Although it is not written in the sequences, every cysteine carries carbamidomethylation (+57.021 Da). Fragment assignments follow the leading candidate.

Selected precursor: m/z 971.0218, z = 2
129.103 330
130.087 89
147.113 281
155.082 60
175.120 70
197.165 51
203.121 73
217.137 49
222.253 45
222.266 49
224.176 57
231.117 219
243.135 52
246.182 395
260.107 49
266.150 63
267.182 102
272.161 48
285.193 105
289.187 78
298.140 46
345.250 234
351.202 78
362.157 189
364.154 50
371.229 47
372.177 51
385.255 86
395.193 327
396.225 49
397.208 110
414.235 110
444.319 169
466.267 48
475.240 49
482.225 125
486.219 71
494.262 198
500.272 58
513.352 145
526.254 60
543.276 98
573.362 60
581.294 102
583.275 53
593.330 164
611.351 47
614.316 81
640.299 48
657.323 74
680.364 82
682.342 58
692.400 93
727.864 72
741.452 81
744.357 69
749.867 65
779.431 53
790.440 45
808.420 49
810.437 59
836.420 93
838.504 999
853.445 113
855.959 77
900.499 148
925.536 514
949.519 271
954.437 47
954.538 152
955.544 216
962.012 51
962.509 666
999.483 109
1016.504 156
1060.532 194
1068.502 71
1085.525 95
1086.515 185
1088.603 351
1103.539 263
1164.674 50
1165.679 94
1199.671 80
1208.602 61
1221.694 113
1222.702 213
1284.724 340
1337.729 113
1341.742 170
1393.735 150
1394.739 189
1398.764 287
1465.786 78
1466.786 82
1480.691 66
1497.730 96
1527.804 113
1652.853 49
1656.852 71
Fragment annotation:
147.113  y1
246.182  y2
345.250  y3
444.319  y4
573.362  y5
741.452  y7
838.504  y8
925.536  y9
1088.603  y10
1284.724  y12
1341.742  y13
1398.764  y14
1527.804  y15
1656.852  y16
285.193  b2
414.235  b3
543.276  b4
657.323  b6
853.445  b8
1016.504  b9
1103.539  b10
1497.730  b14
129.103  y1-H2O
130.087  y1-NH3
267.182  b2-H2O
396.225  b3-H2O
397.208  b3-NH3
526.254  b4-NH3
583.275  b5-NH3
640.299  b6-NH3
836.420  b8-NH3
999.483  b9-NH3
1085.525  b10-H2O
1086.515  b10-NH3
1480.691  b14-NH3
962.012  precursor-H2O++
962.509  precursor-NH3++
155.082  internal GP
243.135  internal LE
266.150  internal PPA
298.140  internal PAE
372.177  internal LEE
395.193  internal PPAE
494.262  internal PPAEV
593.330  internal PPAEVV
Best candidate: [Carbamyl]-KLEEGGPVYSPPAEVVVK - firm
PTMs: carbamylation on the N-terminus
Formula: C88H141N21O28
Explained intensity: 62%
Bond coverage: 14 of 17
Species: Homo sapiens
Measured neutral mass: 1940.029 Da
Order not shown by the fragments: K1-L2, P7-V8, P12-A13

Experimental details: Source species: Homo sapiens. Recorded for this sample: material: bladder tissue; method: LC-MS/MS, Q Exactive HF. The sample was digested using trypsin. Fragmentation used: HCD.